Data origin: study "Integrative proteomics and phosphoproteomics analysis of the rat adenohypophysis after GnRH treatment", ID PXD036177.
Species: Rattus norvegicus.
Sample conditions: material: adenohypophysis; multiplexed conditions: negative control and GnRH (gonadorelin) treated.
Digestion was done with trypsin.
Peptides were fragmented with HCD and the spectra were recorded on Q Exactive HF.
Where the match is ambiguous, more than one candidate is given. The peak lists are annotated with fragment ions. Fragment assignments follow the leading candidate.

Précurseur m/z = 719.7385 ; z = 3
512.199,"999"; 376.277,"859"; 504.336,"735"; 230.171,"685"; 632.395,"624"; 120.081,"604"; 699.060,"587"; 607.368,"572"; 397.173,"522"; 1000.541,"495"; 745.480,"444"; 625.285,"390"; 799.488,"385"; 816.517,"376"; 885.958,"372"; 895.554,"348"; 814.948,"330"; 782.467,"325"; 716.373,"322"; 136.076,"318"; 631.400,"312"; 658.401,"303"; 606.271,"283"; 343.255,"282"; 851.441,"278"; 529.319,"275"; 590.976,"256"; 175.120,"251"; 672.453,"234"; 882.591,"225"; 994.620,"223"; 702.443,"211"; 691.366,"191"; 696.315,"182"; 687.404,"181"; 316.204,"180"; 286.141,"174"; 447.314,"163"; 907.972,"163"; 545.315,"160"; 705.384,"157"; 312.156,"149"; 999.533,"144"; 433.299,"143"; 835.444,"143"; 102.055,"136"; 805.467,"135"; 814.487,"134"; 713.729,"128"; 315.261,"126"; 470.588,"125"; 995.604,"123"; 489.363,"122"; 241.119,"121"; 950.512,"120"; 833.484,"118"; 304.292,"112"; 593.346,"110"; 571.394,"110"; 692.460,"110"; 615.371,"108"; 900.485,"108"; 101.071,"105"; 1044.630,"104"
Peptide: no confident match